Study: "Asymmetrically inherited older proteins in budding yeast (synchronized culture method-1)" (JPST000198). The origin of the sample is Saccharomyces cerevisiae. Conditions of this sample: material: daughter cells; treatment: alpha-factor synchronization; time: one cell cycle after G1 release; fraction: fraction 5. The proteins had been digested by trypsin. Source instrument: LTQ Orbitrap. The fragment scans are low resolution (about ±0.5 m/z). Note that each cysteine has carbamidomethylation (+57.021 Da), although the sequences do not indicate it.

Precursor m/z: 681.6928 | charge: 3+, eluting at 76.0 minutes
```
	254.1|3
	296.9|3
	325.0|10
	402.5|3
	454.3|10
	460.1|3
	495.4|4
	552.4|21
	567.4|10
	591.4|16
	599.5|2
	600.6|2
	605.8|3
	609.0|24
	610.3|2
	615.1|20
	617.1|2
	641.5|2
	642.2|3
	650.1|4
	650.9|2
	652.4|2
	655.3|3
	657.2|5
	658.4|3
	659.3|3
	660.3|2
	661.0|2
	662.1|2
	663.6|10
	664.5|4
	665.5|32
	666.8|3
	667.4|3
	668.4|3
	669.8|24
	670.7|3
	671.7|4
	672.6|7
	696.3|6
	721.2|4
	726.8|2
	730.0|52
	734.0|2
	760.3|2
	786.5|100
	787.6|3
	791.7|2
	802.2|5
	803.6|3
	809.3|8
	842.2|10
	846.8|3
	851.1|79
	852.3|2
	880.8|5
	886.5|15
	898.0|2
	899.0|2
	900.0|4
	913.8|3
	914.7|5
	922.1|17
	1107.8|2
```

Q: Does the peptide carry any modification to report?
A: No modification to report.

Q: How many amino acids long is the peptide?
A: 18 residues.

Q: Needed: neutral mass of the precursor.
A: Using (m/z − 1.00728) × 3, the mass is 2042.057 Da.

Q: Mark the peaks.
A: {"y6": 803.6, "y9++": 552.4, "y10++": 609.0, "y11++": 665.5, "y12++": 730.0, "y13++": 786.5, "y14++": 851.1, "y15++": 886.5, "y15+++": 591.4, "y16++": 922.1, "y16+++": 615.1, "y14-H2O++": 842.2, "b3-H2O": 254.1, "b5-H2O": 454.3, "b6-H2O": 567.4, "b7-H2O": 696.3}

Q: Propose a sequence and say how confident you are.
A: EAAAELELLNADHQHILR - 0.99

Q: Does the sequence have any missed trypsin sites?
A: Zero missed sites.

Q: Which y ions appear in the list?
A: y6, y9, y10, y11, y12, y13, y14, y15 and y16.